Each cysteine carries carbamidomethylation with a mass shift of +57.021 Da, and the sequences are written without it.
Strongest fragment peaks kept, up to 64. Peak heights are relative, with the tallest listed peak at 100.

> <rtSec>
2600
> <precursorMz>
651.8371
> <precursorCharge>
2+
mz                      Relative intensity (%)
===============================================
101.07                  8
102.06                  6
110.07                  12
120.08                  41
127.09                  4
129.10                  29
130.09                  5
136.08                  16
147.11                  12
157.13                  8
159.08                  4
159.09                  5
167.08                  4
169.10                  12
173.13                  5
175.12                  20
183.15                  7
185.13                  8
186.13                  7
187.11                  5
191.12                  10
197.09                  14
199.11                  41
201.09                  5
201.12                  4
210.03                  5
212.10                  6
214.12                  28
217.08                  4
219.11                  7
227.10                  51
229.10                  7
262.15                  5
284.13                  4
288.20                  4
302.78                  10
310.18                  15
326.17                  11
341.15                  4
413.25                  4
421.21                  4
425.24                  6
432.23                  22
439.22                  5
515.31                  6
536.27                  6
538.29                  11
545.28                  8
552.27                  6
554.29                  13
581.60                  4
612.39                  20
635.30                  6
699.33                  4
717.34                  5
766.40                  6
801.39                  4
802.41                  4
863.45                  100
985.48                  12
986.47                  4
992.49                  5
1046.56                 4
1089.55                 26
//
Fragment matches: y1 +K 147.11, y2 +Y 310.18, y3 +E 439.22, y4 +V 538.29, y6 +LD 766.40, y7 +P 863.45, y7^2 432.23, y8 +E 992.49, y9 +P 1089.55, y9^2 545.28, b2 +VN 214.12, y1-18 129.10, y1-17 130.09, y3-18 421.21, y5-18 635.30, y9-18^2 536.27, b2-17 197.09, a2 186.13, internal-PLD 326.17, internal-NPE 341.15, internal-PLDV 425.24, internal-PEPLD 552.27, internal-PLDVE 554.29, internal-PLDVEY 717.34, imm E 102.06, imm Y 136.08
Ranking:
1. VNPEPLDVEYK: 0.99
Monoisotopic mass: 1301.6503 Da; Backbone bonds with an ion: 8 of 10; Taxon: Rattus norvegicus; Order not shown by the fragments: V1-N2, L6-D7

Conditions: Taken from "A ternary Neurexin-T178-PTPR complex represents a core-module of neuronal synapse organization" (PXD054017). Species listed for the study: Mus musculus and Rattus norvegicus. Proteins were proteolysed with trypsin. The fragments were produced by HCD.